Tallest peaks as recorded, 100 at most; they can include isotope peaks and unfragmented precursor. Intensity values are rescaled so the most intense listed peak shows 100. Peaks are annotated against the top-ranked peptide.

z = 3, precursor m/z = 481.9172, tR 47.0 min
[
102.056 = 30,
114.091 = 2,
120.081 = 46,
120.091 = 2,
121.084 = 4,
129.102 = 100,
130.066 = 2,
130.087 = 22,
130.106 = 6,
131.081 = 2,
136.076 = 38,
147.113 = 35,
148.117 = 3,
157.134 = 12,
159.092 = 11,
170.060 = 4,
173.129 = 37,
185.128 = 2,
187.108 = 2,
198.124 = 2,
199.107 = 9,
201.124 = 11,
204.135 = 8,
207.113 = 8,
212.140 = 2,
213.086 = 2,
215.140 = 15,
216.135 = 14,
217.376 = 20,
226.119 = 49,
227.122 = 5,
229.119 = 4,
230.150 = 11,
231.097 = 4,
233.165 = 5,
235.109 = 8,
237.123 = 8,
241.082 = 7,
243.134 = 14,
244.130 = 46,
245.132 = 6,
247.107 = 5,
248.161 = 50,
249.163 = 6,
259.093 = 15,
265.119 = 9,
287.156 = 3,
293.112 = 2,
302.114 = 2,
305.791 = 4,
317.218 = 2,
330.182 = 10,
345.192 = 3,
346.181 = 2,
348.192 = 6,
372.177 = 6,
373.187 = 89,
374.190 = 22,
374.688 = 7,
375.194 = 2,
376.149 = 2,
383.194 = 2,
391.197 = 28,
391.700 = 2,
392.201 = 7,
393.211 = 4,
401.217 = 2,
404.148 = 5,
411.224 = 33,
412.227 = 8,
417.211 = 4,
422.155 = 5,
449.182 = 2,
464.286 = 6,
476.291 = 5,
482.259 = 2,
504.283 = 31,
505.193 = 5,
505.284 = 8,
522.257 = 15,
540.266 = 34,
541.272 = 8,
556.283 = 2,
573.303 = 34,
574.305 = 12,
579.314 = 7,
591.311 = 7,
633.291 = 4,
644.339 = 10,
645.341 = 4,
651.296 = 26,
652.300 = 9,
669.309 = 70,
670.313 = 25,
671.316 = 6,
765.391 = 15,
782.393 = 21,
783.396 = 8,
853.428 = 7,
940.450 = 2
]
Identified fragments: 147.113 -> y1, 248.161 -> y2, 411.224 -> y3, 540.266 -> y4, 669.309 -> y5, 782.393 -> y6, 853.428 -> y7, 244.130 -> b2, 391.197 -> b3, 504.283 -> b4, 591.311 -> b5, 130.087 -> y1-NH3, 230.150 -> y2-H2O, 393.211 -> y3-H2O, 522.257 -> y4-H2O, 651.296 -> y5-H2O, 226.119 -> b2-H2O, 373.187 -> b3-H2O, 573.303 -> b5-H2O, 129.102 -> a1, 216.135 -> a2, 476.291 -> a4, 157.134 -> int. AL-CO, 173.129 -> int. LS-CO, 185.128 -> int. AL, 201.124 -> int. LS, 207.113 -> int. SF-CO, 215.140 -> int. LE-CO, 231.097 -> int. EE-CO, 235.109 -> int. SF, 237.123 -> int. YT-CO, 241.082 -> int. EE-H2O, 243.134 -> int. LE, 247.107 -> int. YT-H2O, 259.093 -> int. EE, 265.119 -> int. YT, 293.112 -> int. EY, 330.182 -> int. SFL-H2O, 348.192 -> int. SFL, 372.177 -> int. LEE, 404.148 -> int. EEY-H2O, 422.155 -> int. EEY, 102.056 -> immonium E, 120.081 -> immonium F, 136.076 -> immonium Y, 121.084 -> immonium F M+1, 130.106 -> a1 M+1, 148.117 -> y1 M+1, 227.122 -> b2-H2O M+1, 245.132 -> b2 M+1, 249.163 -> y2 M+1, 374.190 -> b3-H2O M+1, 375.194 -> b3-H2O M+2, 392.201 -> b3 M+1, 412.227 -> y3 M+1, 505.284 -> b4 M+1, 541.272 -> y4 M+1, 574.305 -> b5-H2O M+1, 652.300 -> y5-H2O M+1, 670.313 -> y5 M+1, 671.316 -> y5 M+2, 783.396 -> y6 M+1
Ranked matches:
* (+57.02)-VSFLSALEEYTK - fair, 75%
Measured neutral mass: 1442.730 Da

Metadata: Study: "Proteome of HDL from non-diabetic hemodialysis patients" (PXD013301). Biological source: Homo sapiens. Digest: trypsin. Measurements were performed with Q Exactive as the instrument.